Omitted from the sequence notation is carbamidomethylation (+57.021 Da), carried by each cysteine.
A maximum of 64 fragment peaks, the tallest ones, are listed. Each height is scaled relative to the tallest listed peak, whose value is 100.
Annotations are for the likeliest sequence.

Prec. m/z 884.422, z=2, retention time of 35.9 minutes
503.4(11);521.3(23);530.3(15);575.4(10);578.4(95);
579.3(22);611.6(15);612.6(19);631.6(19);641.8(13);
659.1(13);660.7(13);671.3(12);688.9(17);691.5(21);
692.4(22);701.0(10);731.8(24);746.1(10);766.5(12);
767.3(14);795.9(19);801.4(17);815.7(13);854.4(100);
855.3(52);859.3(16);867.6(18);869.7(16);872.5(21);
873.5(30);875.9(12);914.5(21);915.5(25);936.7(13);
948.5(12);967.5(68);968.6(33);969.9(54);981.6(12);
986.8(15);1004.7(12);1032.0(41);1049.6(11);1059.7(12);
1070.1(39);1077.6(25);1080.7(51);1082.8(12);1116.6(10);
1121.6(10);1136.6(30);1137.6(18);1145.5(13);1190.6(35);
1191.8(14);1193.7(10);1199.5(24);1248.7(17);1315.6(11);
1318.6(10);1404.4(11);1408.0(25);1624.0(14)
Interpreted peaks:
521.3 y4
578.4 y5 +G
691.5 y6 +I
854.4 y7 +Y
967.5 y8 +I
1080.7 y9 +I
1193.7 y10 +I
575.4 b5
801.4 b7 +II
914.5 b8 +I
1077.6 b9 +Y
1190.6 b10 +I
1049.6 a9
579.3 y5 iso1
855.3 y7 iso1
968.6 y8 iso1
1191.8 b10 iso1
Likeliest peptide: WSDADIIIYIGCGER
Confidence: 99%
Lower-ranked matches: nothing close
PTMs: only the fixed ones | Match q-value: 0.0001 | Protein: V-type ATP synthase alpha chain (atpA, A0AAC9QWM9) | Residues: 256-270 | Measured neutral mass: 1766.829 Da | Order not shown by the fragments: W1-D5, C12-R15

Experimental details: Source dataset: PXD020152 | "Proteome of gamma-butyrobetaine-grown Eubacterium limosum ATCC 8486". Organism(s): Eubacterium limosum. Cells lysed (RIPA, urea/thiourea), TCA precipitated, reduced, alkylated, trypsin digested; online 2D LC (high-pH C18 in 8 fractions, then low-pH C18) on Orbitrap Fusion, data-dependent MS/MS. Experimental condition: strain: ATCC 8486; genome: CP019962.1; material: cells; treatment: gamma-butyrobetaine as growth substrate; dose: 50 mM; medium: defined anaerobic low salt medium. The peptides come from proteins digested with trypsin. Spectrometer: Orbitrap Fusion. Fragment masses are of low resolution, good to about 0.5 m/z.